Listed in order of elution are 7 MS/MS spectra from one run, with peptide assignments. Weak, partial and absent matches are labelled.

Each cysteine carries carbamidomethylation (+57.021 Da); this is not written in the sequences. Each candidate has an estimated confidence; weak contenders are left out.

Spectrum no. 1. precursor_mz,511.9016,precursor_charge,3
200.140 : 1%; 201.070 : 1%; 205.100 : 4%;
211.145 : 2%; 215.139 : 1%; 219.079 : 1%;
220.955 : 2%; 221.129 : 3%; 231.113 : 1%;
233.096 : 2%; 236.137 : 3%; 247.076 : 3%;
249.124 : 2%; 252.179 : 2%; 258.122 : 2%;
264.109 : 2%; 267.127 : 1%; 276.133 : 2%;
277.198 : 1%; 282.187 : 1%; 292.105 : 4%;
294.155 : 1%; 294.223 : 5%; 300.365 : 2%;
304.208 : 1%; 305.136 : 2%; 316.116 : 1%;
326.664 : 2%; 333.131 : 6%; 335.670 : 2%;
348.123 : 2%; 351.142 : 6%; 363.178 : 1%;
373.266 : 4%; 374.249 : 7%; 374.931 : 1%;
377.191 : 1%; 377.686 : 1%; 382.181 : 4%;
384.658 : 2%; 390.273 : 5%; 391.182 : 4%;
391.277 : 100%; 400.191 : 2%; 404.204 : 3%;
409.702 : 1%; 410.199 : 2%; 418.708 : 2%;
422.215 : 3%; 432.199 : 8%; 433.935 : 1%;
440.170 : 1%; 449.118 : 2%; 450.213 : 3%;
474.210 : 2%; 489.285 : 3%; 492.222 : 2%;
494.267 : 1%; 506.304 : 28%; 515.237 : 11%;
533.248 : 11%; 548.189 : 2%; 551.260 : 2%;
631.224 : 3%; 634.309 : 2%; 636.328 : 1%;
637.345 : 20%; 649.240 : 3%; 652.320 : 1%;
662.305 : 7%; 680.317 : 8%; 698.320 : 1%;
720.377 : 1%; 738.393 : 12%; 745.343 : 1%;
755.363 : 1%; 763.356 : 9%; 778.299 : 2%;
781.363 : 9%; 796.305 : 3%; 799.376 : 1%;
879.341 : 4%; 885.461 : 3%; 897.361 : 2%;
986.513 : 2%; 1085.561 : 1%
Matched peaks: 205.100 int. TM-CO, 211.145 int. PI, 219.079 int. MD-CO, 221.129 int. TF-CO, 231.113 int. TF-H2O, 233.096 int. TM, 247.076 int. MD, 249.124 int. TF, 276.133 b6-H3PO4 2+, 277.198 y2-NH3, 294.155 int. GHV, 294.223 y2, 316.116 b6-H2O 2+, 348.123 int. TMD, 351.142 b4-H3PO4, 373.266 y3-H2O, 374.249 y3-NH3, 391.277 y3, 400.191 b8-H3PO4 2+, 440.170 b8-H2O 2+, 449.118 b4, 450.213 b5-H3PO4, 506.304 y4, 548.189 b5, 551.260 b6-H3PO4, 631.224 b6-H2O, 637.345 y5, 649.240 b6, 698.320 b7-H3PO4, 720.377 y6-H2O, 738.393 y6, 778.299 b7-H2O, 796.305 b7, 799.376 b8-H3PO4, 879.341 b8-H2O, 885.461 y7, 897.361 b8, 986.513 y8
Match: S(+79.97)SGHVTFTMDPIR(+6.02) [uncertain, 50%]; alternatively SS(+79.97)GHVTFTMDPIR(+6.02) [uncertain, 50%]
Positional isomers that this scan does not fully resolve.
Species: Homo sapiens

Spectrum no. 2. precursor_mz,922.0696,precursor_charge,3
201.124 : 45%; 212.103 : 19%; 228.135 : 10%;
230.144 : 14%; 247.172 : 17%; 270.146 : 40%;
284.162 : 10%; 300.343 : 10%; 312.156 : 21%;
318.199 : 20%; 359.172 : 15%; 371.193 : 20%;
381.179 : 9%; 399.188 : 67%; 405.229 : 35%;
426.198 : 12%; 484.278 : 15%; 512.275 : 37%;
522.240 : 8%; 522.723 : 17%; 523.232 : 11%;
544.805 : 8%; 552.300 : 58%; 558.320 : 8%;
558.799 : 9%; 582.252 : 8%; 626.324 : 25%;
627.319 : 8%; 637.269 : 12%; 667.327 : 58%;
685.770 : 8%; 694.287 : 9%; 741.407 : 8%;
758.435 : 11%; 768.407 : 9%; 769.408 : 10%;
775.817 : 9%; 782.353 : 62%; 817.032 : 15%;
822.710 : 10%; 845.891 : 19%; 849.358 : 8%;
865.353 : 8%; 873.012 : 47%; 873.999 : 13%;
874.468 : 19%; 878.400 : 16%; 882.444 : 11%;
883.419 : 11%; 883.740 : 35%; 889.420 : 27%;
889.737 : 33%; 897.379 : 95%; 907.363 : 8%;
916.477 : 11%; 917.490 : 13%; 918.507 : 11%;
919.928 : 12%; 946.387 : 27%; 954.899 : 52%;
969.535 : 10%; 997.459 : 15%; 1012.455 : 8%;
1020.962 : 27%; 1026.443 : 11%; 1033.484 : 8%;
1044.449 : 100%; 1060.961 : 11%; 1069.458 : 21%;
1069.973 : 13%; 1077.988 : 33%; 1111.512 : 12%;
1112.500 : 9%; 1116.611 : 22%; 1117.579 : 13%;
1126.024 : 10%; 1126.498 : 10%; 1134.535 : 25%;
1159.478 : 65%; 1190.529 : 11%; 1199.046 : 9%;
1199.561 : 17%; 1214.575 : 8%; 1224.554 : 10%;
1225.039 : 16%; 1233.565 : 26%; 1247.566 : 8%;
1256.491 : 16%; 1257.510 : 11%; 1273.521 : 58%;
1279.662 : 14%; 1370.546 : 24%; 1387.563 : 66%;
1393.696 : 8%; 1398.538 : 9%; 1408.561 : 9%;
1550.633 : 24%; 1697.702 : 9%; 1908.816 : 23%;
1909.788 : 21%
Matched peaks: 201.124 b2, 212.103 int. PN, 228.135 int. IN, 247.172 int. NK(+4.03), 270.146 b3-H3PO4, 318.199 y2, 359.172 int. PNF, 399.188 b4-H3PO4, 405.229 y3, 512.275 b5-H3PO4, 522.240 int. PNFY, 522.723 y8 2+, 552.300 y4, 558.799 b10-H3PO4 2+, 637.269 y10 2+, 667.327 y5, 685.770 y11-NH3 2+, 694.287 y11 2+, 758.435 b7-H3PO4, 775.817 y12 2+, 782.353 y6, 849.358 y13 2+, 889.420 p-H3PO4 3+, 897.379 y7, 946.387 y15-NH3 2+, 954.899 y15 2+, 969.535 b9-H3PO4, 1012.455 y16-NH3 2+, 1020.962 y16 2+, 1026.443 y8-H2O, 1044.449 y8, 1069.458 y17-NH3 2+, 1077.988 y17 2+, 1116.611 b10-H3PO4, 1126.024 y18-NH3 2+, 1134.535 y18 2+, 1159.478 y9, 1190.529 y19-NH3 2+, 1199.046 y19 2+, 1214.575 b10, 1233.565 y20-H3PO4 2+, 1256.491 y10-NH3, 1273.521 y10, 1279.662 b11-H3PO4, 1370.546 y11-NH3, 1387.563 y11, 1393.696 b12-H3PO4, 1550.633 y12, 1697.702 y13
Match: SLS(+79.97)EINK(+4.03)PNFYNNDFDDDFSHR(+6.02) [secure, 98%]
Theoretical neutral mass: 2763.1847 Da
Intensity explained: 66%
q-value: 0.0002
Species: Homo sapiens
Residues whose order the peaks leave open: S1-L2, P8-N9, H21-R22

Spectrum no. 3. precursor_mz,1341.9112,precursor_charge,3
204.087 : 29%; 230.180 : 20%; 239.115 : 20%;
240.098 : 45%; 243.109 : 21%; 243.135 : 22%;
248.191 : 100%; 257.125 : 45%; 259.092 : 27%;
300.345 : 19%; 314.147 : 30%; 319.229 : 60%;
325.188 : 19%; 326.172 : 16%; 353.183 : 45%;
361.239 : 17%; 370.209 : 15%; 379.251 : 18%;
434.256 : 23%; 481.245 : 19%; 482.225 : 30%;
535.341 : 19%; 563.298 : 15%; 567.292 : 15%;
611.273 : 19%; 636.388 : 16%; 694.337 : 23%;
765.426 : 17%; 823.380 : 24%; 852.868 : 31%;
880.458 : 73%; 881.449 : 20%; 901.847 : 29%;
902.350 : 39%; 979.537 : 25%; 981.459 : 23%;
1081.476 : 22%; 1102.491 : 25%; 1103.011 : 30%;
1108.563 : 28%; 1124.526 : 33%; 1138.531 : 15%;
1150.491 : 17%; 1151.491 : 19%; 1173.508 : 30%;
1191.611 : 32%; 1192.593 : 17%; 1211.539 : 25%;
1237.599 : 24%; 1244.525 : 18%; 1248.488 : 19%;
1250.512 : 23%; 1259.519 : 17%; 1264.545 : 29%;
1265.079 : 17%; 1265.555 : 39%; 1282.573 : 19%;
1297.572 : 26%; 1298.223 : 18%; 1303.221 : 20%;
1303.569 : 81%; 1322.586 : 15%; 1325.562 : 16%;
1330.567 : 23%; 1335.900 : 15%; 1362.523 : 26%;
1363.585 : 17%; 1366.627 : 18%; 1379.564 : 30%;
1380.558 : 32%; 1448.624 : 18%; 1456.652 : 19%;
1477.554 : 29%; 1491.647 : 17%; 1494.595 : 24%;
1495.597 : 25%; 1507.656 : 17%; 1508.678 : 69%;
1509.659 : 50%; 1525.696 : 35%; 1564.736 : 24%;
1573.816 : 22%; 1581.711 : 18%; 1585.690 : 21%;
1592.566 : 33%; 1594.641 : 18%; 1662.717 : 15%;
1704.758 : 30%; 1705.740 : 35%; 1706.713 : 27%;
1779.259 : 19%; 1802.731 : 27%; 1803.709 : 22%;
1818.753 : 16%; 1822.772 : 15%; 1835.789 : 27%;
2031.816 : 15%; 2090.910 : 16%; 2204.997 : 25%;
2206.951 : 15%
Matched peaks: 230.180 y2-H2O, 239.115 b2-H2O, 240.098 b2-NH3, 243.135 int. LE, 248.191 y2, 257.125 b2, 259.092 int. EE, 319.229 y3, 325.188 int. NPL, 326.172 int. PLD, 353.183 b3-NH3, 370.209 b3, 434.256 y4, 481.245 b4-H2O, 482.225 b4-NH3, 563.298 y5, 611.273 b5-NH3, 694.337 y6, 823.380 y7, 852.868 y15-H3PO4 2+, 901.847 y15 2+, 902.350 y15 2+ iso1, 981.459 b16-NH3 2+, 1081.476 y9, 1102.491 b18-H2O 2+, 1150.491 y10-H3PO4, 1151.491 y10-H3PO4 iso1, 1248.488 y10, 1259.519 b10-NH3, 1264.545 y11-H3PO4, 1265.079 b21-H2O 2+, 1265.555 b21-NH3 2+, 1322.586 b22-H2O 2+, 1335.900 p-H2O 3+, 1362.523 y11, 1363.585 b11, 1379.564 y12-H3PO4, 1380.558 y12-H3PO4 iso1, 1477.554 y12, 1494.595 y13-H3PO4, 1495.597 y13-H3PO4 iso1, 1507.656 b12-H2O, 1508.678 b12-NH3, 1525.696 b12, 1592.566 y13, 1802.731 y15, 1818.753 y16-H3PO4, 2090.910 b17-NH3, 2204.997 b18-NH3
Match: QQLEEEEENFSR(+6.02)PQIDENPLDDNS(+79.97)EEEMEDAPK(+4.03) [probable, 90%]
Theoretical neutral mass: 4022.6770 Da
Intensity explained: 52%
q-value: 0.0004
Species: Homo sapiens
Residues whose order the peaks leave open: E4-S11, P13-N18, P19-L20, P32-K33

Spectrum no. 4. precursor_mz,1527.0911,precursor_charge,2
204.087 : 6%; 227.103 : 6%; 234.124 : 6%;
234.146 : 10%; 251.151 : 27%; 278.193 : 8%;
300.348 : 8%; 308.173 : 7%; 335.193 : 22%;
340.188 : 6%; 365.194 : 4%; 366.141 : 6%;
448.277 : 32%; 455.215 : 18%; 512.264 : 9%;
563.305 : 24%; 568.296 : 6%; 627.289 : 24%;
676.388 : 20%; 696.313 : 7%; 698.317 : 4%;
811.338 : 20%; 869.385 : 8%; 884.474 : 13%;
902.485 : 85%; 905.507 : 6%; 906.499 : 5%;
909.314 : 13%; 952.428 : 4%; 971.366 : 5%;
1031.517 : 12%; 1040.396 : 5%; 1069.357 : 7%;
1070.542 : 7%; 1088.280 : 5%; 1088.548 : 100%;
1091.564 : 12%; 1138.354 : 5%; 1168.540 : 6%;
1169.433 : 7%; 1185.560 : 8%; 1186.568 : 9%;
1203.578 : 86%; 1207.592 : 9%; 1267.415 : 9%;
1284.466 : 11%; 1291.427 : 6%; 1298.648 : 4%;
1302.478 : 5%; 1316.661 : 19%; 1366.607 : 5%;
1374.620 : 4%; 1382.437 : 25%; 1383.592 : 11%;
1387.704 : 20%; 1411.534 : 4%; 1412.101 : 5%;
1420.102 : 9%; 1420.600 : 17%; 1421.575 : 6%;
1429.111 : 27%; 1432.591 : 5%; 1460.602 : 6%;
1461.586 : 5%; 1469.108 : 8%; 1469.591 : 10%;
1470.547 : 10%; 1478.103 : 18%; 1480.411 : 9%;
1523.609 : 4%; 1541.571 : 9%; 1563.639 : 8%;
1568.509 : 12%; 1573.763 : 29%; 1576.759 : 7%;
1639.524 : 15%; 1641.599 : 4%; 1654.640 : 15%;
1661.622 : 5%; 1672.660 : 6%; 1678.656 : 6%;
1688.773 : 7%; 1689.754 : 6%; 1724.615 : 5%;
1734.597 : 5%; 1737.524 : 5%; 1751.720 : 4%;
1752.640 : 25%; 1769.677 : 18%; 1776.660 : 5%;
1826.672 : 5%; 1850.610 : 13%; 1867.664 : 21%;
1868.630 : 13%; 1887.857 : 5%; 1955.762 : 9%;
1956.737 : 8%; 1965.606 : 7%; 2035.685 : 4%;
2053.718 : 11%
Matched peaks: 227.103 int. EP, 234.146 y2, 251.151 b2, 308.173 b3, 335.193 y3, 340.188 int. PEL, 365.194 b4, 448.277 y4, 455.215 int. PELD, 512.264 b5, 563.305 y5, 568.296 int. PELDL, 627.289 b6, 676.388 y6, 696.313 b7-H3PO4, 811.338 b8-H3PO4, 884.474 y8-H2O, 902.485 y8, 909.314 b8, 971.366 b9-H3PO4, 1070.542 y10-H2O, 1088.548 y10, 1185.560 y11-H2O, 1186.568 y11-H2O iso1, 1203.578 y11, 1267.415 b11-H3PO4, 1298.648 y12-H2O, 1316.661 y12, 1382.437 b12-H3PO4, 1387.704 y13, 1470.547 y26 2+, 1478.103 p-H3PO4 2+, 1480.411 b12, 1568.509 b14-H3PO4, 1573.763 y15, 1737.524 b15, 1850.610 b16, 1867.664 b17-H3PO4, 2053.718 b19-H3PO4
Match: LHGGFDS(+79.97)DCS(+79.97)EDGEALN(+0.98)GEPELDLTSK [probable, 90%]
Theoretical neutral mass: 3052.1570 Da
Intensity explained: 62%
Species: Homo sapiens
Residues whose order the peaks leave open: S7-D8, C9-D12, G13-E14, G18-E19, P20-E21, S26-K27

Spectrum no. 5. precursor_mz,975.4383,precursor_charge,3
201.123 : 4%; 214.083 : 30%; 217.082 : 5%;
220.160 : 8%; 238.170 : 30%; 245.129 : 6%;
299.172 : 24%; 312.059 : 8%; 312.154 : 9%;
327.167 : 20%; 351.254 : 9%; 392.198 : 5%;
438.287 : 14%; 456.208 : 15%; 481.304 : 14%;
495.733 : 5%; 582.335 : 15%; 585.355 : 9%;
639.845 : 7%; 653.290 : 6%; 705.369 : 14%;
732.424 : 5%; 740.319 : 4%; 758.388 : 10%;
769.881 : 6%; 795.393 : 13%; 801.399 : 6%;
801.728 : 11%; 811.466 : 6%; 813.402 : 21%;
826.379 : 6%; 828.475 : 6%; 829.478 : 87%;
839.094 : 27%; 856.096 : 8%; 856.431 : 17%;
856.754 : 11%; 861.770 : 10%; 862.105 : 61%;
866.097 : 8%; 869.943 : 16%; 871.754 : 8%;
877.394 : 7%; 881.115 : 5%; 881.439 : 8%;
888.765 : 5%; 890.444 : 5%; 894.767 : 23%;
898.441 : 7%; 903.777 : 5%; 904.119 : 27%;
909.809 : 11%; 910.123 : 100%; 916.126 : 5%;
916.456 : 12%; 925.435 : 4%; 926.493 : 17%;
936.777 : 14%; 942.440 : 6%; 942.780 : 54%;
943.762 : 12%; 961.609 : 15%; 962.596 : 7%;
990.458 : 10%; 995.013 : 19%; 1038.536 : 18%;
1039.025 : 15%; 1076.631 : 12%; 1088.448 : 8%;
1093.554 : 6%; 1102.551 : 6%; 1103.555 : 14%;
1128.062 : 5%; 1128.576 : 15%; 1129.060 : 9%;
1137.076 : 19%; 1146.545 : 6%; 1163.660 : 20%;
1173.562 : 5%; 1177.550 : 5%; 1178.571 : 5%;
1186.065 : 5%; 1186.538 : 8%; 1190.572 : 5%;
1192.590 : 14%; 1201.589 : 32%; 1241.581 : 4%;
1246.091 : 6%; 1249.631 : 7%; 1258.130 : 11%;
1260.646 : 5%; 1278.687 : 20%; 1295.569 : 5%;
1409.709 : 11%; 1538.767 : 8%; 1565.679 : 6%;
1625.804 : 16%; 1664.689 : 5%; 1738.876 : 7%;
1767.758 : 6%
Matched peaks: 201.123 int. LS, 214.083 b3-H3PO4, 217.082 int. SE, 220.160 y2-H2O, 238.170 y2, 245.129 int. PF, 312.059 b3, 327.167 b4-H3PO4, 351.254 y3, 392.198 int. PFF, 438.287 y4, 456.208 b5-H3PO4, 481.304 y8 2+, 582.335 y10 2+, 585.355 y5, 639.845 y11 2+, 705.369 y12 2+, 732.424 y6, 769.881 y13 2+, 811.466 y7-H2O, 813.402 y14 2+, 829.478 y7, 869.943 y15 2+, 871.754 y22 3+, 926.493 y16 2+, 942.780 p-H3PO4 3+, 961.609 y8, 995.013 y17 2+, 1038.536 y18 2+, 1076.631 y9, 1088.448 b10-H3PO4, 1093.554 y19-H2O 2+, 1102.551 y19 2+, 1137.076 y20-H3PO4 2+, 1163.660 y10, 1177.550 y20-NH3 2+, 1186.065 y20 2+, 1201.589 y21-H3PO4 2+, 1241.581 y21-H2O 2+, 1258.130 y22-H3PO4 2+, 1278.687 y11, 1409.709 y12, 1538.767 y13, 1625.804 y14, 1738.876 y15
Match: SGS(+79.97)LES(+79.97)QSHLLSEMDSDK(+4.03)PFFSLSK(+4.03) [favoured, 75%]; alternatively SGS(+79.97)LESQS(+79.97)HLLSEMDSDK(+4.03)PFFSLSK(+4.03) [outside chance, 15%]; alternatively S(+79.97)GSLES(+79.97)QSHLLSEMDSDK(+4.03)PFFSLSK(+4.03) [outside chance, 5%]
Positional isomers that this scan does not fully resolve.
Species: Homo sapiens

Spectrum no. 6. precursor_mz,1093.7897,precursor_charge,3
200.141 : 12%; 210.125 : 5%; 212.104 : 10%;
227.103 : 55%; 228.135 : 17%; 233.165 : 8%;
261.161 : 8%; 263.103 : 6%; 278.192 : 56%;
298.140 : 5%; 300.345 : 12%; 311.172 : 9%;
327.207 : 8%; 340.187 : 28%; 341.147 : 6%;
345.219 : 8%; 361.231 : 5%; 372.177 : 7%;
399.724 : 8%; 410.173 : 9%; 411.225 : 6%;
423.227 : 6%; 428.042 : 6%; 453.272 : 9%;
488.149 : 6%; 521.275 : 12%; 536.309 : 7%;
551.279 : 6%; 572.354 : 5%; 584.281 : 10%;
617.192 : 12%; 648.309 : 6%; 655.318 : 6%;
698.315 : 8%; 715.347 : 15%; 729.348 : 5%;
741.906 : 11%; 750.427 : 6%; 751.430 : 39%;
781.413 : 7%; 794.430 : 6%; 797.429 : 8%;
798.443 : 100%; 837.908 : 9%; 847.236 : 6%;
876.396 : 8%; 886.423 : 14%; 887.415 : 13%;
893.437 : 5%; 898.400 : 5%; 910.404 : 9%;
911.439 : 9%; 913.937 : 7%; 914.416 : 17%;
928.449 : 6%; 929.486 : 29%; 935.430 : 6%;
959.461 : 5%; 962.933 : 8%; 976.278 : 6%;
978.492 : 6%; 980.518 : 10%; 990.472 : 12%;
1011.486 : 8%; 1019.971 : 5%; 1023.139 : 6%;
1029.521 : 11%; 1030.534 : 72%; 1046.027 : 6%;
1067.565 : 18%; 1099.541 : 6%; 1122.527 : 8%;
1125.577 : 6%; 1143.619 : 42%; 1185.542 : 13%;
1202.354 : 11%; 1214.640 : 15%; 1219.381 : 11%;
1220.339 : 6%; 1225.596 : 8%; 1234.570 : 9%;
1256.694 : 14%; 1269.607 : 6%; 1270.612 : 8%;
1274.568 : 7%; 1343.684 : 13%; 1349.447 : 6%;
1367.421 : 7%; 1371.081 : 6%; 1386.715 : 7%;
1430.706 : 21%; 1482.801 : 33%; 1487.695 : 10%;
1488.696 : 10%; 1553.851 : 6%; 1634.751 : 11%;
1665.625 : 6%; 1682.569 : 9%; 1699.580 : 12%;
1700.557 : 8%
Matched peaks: 298.140 int. APE, 327.207 y3-H2O, 340.187 int. PEI, 341.147 int. PEN, 345.219 y3, 399.724 y7 2+, 410.173 int. FFD, 411.225 int. APEI, 453.272 int. PEII, 488.149 b5-H3PO4, 572.354 y5, 617.192 b6-H3PO4, 648.309 int. PENLGH, 741.906 y13 2+, 781.413 y7-NH3, 798.443 y7, 847.236 b8-H3PO4, 929.486 y8, 976.278 b9-H3PO4, 1030.534 y9, 1143.619 y10, 1219.381 b11-H3PO4, 1225.596 y21 2+, 1256.694 y11, 1274.568 y22-NH3 2+, 1482.801 y13, 1553.851 y14, 1699.580 b15-H3PO4
Match: GDMS(+79.97)DEDDENEFFDAPEIITMPENLGHK(+4.03) [secure, 99%]
Theoretical neutral mass: 3278.3247 Da
Intensity explained: 39%
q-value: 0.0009
Species: Homo sapiens
Residues whose order the peaks leave open: G1-D7, D8-D14, P16-E17, P22-E23, N24-L25, G26-K28

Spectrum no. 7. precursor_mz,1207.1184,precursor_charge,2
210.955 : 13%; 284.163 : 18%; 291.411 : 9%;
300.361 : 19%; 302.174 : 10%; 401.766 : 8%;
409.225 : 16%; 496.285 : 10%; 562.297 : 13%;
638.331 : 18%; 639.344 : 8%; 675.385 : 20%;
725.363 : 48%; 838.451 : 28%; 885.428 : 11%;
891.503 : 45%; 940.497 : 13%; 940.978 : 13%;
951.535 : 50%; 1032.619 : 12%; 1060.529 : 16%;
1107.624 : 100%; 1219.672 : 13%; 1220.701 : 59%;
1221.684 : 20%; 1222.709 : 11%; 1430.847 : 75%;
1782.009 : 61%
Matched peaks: 284.163 b3-H2O, 302.174 b3, 409.225 y3, 638.331 y5, 725.363 y6, 838.451 y7, 885.428 b9-H3PO4, 891.503 y17-H3PO4 2+, 940.497 y17 2+, 951.535 y8, 1107.624 y10, 1220.701 y11, 1430.847 y13, 1782.009 y17-H3PO4
Match: VTTMTPAS(+79.97)NPIIGVLLSTQNNR(+6.02) [probable, 90%]
Theoretical neutral mass: 2412.2179 Da
Intensity explained: 75%
Species: Homo sapiens
Residues whose order the peaks leave open: V1-T3, M4-T5, P6-N9, P10-I11, G13-V14, T18-Q19, N20-R22

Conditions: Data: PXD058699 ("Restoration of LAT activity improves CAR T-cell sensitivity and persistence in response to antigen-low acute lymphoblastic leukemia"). The biological source of the sample is Homo sapiens. Experimental condition: strain: Jurkat (CD22BBz CAR clone) co-incubated with NALM6; material: cells; time: 15 min co-incubation; extract: phosphopeptides (TiO2 and Fe-NTA enrichment); fraction: high pH fraction 11. enzyme=trypsin. Instrument and fragmentation method: Q Exactive HF-X, HCD.